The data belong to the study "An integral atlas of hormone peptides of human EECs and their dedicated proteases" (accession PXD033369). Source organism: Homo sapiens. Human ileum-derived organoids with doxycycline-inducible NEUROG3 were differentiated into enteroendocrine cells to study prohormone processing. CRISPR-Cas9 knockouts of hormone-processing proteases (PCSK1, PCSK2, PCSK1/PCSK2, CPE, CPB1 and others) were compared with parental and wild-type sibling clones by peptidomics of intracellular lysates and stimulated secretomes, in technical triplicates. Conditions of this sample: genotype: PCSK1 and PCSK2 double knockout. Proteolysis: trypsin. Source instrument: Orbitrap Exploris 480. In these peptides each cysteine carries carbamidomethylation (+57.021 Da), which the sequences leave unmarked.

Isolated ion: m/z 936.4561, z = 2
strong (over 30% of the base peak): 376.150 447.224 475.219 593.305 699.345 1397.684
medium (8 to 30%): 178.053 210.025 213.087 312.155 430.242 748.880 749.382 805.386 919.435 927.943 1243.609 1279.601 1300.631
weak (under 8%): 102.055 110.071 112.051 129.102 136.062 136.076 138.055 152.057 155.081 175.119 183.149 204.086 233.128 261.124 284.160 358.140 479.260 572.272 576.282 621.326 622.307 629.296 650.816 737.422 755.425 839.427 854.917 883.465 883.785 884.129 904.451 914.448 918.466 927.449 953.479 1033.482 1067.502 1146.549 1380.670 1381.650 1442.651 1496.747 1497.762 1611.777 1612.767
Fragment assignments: y1 (175.119) | y4 (430.242) | y5 (593.305) | y7 (805.386) | y8 (919.435) | y10 (1146.549) | y11 (1243.609) | y11²⁺ (622.307) | y12 (1300.631) | y12²⁺ (650.816) | y13 (1397.684) | y13²⁺ (699.345) | y14 (1496.747) | y14²⁺ (748.880) | y15 (1611.777) | y16²⁺ (854.917) | b2 (261.124) | b3 (376.150) | b4 (475.219) | b5 (572.272) | b6 (629.296) | b8 (839.427) | b9 (953.479) | b12 (1279.601) | b13 (1442.651) | y5-NH3 (576.282) | b3-H2O (358.140) | a2 (233.128) | a4 (447.224) | precursor-H2O²⁺ (927.449) | precursor-NH3²⁺ (927.943) | int(PG) (155.081) | int(PD) (213.087) | int(PDV) (312.155) | int(PGPLN) (479.260) | imm(Y) (136.076) | y14²⁺ iso1 (749.382) | y14 iso1 (1497.762) | y15 iso1 (1612.767)
Match: YPDVPGPLNNPDYPGTR
Confidence: very high, 99%
Chemical formula: C84H122N22O27 | Theoretical neutral mass: 1870.8850 Da | Precursor error: +6.8 ppm | Intensity explained: 84% | Bond coverage: 13 of 16 | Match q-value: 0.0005 | Species: Homo sapiens | Precursor neutral mass: 1870.898 Da | Specificity: one end was not made by the enzyme | Stretches of unproven order: P11-D12, P14-T16